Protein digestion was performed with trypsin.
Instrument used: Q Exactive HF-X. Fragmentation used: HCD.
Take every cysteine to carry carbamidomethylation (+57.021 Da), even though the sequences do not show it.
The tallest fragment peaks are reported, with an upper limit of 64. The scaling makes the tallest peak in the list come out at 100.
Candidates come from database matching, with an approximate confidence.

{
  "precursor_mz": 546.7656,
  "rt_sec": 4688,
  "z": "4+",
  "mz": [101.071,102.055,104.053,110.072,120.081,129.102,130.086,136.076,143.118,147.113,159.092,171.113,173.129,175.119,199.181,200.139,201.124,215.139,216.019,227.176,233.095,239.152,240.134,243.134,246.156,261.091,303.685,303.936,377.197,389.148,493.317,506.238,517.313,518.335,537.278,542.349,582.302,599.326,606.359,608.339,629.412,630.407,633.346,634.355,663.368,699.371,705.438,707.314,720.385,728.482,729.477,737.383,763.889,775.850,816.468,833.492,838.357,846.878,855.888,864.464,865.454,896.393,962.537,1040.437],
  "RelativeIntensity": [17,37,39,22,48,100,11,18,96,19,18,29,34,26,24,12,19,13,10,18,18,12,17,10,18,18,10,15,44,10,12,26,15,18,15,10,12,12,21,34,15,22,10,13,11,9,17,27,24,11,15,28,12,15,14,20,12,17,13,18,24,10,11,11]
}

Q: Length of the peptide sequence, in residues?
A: The peptide has 19 residues.

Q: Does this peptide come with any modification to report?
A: None to report.

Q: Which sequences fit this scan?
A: QKYTLPLYHAMMGGSEMAR
Estimated confidence: firm, 99%

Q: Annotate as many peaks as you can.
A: 175.12 is y1; 246.16 is y2; 377.20 is y3; 506.24 is y4; 707.31 is y7; 838.36 is y8; 1040.44 is y10; 775.85 is y14^2; 634.36 is b5; 239.15 is b2-18; 240.13 is b2-17; 599.33 is b10-18^2; 101.07 is a1; 606.36 is a5; 582.30 is int(PLYHA); 102.06 is E immonium; 104.05 is M immonium; 110.07 is H immonium; 136.08 is Y immonium

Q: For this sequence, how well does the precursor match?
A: Against the calculated m/z of 546.7654, the error is +0.3 ppm.